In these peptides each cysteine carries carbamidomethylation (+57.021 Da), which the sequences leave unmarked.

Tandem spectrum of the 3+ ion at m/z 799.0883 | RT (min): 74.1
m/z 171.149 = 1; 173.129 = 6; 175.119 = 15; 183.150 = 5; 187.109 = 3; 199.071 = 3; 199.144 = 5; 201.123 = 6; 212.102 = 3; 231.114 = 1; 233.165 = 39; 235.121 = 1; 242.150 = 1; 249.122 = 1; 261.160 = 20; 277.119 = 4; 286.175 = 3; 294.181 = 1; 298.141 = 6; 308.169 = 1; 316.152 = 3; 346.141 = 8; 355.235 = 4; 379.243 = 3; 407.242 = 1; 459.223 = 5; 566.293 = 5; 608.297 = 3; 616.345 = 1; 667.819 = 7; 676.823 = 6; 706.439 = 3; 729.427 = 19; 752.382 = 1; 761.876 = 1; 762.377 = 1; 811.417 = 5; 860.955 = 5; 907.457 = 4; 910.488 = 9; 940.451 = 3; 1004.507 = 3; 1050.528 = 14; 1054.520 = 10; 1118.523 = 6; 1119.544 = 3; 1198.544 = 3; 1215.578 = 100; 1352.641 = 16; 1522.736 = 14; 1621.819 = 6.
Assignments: y1+ +R 175.119; y5+ 616.345; y6+ +I 729.427; y9+ +NCD 1118.523; y10+ +P 1215.578; y10++ 608.297; y11+ +H 1352.641; y11++ 676.823; y13+ +GL 1522.736; y13++ 761.876; y14+ +V 1621.819; y14++ 811.417; y15++ +V 860.955; y16++ +V 910.488; b2+ +LF 261.160; y10-NH3+ 1198.544; y11-H2O++ 667.819; b4-H2O+ 459.223; a2+ 233.165; VV-CO internal 171.149; SV internal 187.109; VV internal 199.144; PN internal 212.102; HP internal 235.121; IQ internal 242.150; FE-CO internal 249.122; FE internal 277.119; SVV internal 286.175; ESV-H2O internal 298.141; ESV internal 316.152; VVVG internal 355.235; VGLH internal 407.242; y13++ 13C 762.377
Best match: LFESVVVVGLHPNCDIQALER [high]
Elemental formula: C106H171N29O32S; Calculated mass: 2394.2366 Da; Mass error: +2.7 ppm; Explained intensity: 80%; Backbone bonds with an ion: 11 of 20; Order taken from the database: L1-F2, E3-V5, G9-L10, N13-D15, Q17-E20

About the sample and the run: organism=Arabidopsis thaliana. Sample details: strain: Col-0; material: roots; treatment: naphthyl acetic acid; dose: 5 µM; time: 3 days after treatment (17 days growth); medium: 0.3x Murashige and Skoog, 1% sucrose, liquid; extract: anti-GFP co-immunoprecipitation of crosslinked microsomes. Enzyme used for proteolysis: trypsin. Source instrument: Q Exactive.